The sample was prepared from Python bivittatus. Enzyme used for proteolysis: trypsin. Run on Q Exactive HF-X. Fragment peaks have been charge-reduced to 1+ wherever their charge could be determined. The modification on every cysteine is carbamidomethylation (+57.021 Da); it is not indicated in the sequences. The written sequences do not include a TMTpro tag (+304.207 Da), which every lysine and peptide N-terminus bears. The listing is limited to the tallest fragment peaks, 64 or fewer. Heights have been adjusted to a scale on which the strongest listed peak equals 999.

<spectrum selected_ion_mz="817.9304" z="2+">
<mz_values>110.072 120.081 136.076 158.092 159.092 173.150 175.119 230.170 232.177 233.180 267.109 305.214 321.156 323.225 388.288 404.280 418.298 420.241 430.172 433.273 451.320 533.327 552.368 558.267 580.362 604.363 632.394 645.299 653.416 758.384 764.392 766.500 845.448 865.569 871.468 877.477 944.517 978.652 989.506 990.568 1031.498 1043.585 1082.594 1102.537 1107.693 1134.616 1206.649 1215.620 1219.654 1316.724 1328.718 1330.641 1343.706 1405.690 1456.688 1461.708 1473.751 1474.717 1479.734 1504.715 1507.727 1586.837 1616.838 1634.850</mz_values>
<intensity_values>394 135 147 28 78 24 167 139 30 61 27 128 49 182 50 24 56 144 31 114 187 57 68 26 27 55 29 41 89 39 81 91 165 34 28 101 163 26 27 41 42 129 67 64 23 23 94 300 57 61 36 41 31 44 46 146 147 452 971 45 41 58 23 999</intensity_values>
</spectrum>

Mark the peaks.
{"175.12": "y_1+", "558.27": "y_4+", "645.30": "y_5+", "758.38": "y_6+", "871.47": "y_7+", "1031.50": "y_8+", "1102.54": "y_9+", "1215.62": "y_10+", "420.24": "b_1+", "533.33": "b_2+", "604.36": "b_3+", "764.39": "b_4+", "877.48": "b_5+", "990.57": "b_6+", "1134.62": "b_8+", "158.09": "y_1-NH3+", "321.16": "y_2-NH3+", "1634.85": "precursor+", "136.08": "immonium Y", "305.21": "cleaved tag"}

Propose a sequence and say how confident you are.
  DLACLISGYYR (confidence 99%)